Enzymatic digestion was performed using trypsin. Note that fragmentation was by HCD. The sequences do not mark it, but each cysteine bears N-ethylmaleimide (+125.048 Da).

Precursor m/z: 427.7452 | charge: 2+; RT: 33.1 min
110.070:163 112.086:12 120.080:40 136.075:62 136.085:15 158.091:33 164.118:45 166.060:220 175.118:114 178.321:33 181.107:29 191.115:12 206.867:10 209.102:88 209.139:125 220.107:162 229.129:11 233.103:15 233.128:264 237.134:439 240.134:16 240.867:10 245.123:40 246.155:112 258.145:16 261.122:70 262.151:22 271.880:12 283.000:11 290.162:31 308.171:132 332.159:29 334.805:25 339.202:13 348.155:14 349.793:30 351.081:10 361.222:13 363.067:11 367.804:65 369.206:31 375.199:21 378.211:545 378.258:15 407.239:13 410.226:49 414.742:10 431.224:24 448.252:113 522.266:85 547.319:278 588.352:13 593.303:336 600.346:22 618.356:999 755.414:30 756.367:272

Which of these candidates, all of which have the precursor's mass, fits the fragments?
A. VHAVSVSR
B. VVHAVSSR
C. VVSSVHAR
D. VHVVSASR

A

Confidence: 0.99
Ions assigned: imm(H) (110.07), imm(R-NH3) (112.09), y(1)-NH3+ (158.09), y(1)+ (175.12), int HA-CO (181.11), int HA (209.10), a(2)+ (209.14), b(2)+ (237.13), int AVS-H2O (240.13), y(2)-NH3+ (245.12), int AVS (258.15), y(2)+ (262.15), b(3)-H2O+ (290.16), b(3)+ (308.17), y(3)+ (361.22), y(7)-H2O++ (369.21), y(7)++ (378.21), b(4)+ (407.24), y(4)-NH3+ (431.22), y(4)+ (448.25), y(5)+ (547.32), y(6)-H2O+ (600.35), y(6)+ (618.36), y(7)+ (755.41)